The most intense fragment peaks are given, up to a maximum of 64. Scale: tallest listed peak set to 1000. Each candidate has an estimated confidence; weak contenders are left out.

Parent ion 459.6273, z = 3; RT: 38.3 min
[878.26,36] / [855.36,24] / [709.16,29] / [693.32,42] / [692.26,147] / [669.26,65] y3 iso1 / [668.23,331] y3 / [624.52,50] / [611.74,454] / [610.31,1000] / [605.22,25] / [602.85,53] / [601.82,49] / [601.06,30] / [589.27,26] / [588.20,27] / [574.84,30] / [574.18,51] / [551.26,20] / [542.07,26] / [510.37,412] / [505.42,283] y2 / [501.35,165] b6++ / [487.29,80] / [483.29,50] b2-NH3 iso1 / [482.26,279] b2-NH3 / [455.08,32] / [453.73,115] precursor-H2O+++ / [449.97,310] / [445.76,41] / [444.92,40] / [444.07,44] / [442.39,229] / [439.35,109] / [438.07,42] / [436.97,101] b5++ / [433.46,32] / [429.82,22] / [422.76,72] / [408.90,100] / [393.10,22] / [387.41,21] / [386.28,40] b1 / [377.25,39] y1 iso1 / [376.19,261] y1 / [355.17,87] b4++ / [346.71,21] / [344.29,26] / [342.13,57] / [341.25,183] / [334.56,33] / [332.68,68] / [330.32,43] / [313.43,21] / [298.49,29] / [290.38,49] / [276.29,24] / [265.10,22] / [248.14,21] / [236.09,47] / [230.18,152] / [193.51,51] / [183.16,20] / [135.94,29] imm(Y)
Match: [+229.1629]-RIPIYEK[+229.1629]
Match probability: 99%
Other contenders: none in contention
Modified residues: a TMT 6/10/11-plex tag on the N-terminus and a TMT 6/10/11-plex tag on K7
Molecular formula: C59[13C]8H111N13[15N]2O15
Calculated mass: 1375.8593 Da
Precursor error: +0.5 ppm
Intensity explained: 29%
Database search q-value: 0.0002
Protein's organism: Mus musculus

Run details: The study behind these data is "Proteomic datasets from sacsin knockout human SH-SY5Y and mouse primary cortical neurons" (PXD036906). The sample was sourced from Mus musculus. The sample was digested using trypsin. The fragmentation method was CID. Fragment masses are of low resolution, good to about 0.5 m/z.